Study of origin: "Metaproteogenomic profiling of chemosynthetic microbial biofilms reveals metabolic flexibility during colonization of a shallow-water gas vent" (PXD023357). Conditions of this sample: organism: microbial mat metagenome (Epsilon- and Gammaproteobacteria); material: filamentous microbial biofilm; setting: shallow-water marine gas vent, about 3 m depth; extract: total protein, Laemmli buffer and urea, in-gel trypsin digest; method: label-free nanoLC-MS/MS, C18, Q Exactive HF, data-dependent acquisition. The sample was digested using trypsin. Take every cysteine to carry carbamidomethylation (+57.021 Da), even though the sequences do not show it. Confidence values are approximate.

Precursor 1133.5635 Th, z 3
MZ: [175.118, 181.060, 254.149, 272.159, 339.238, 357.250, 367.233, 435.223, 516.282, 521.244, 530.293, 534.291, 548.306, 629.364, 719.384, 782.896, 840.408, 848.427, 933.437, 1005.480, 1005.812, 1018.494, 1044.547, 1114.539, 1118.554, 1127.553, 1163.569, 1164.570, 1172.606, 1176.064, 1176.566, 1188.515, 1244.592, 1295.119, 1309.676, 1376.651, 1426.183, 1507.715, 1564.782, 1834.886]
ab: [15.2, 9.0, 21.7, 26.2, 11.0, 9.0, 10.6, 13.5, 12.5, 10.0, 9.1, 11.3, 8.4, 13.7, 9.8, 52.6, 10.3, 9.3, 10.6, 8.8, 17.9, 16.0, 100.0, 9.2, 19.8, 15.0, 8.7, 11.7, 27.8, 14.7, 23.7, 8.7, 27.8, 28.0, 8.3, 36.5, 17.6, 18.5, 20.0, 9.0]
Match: IGTIYVYTHDSIGLGEDGPTHQPVEQLATMR
Reliability: firm, 99%
Theoretical neutral mass: 3397.6613 Da
Mass error: +2.2 ppm
Share of listed intensity explained: 85%
Measured neutral mass: 3397.669 Da
Residues whose order the peaks leave open: I1-T3, S11-I12, G13-L14, G15-E16, G18-T20, P23-V24, Q26-M30
Identified fragments: 175.118 is y1 | 254.149 is b3-H2O | 272.159 is b3 | 367.233 is b4-H2O | 435.223 is int GTIY | 530.293 is b5-H2O | 548.306 is b5 | 629.364 is b6-H2O | 719.384 is y6 | 782.896 is y14++ | 840.408 is y15++ | 848.427 is y7 | 933.437 is y17++ | 1018.494 is y19++ | 1044.547 is y9 | 1118.554 is y21++ | 1127.553 is parent-H2O+++ | 1163.569 is b10 | 1164.570 is b10 isotope | 1172.606 is y10 | 1176.064 is y22++ | 1176.566 is y22++ isotope | 1244.592 is y23++ | 1295.119 is y24++ | 1309.676 is y11 | 1376.651 is y25++ | 1426.183 is y26++ | 1507.715 is y27++ | 1564.782 is y14 | 1834.886 is b17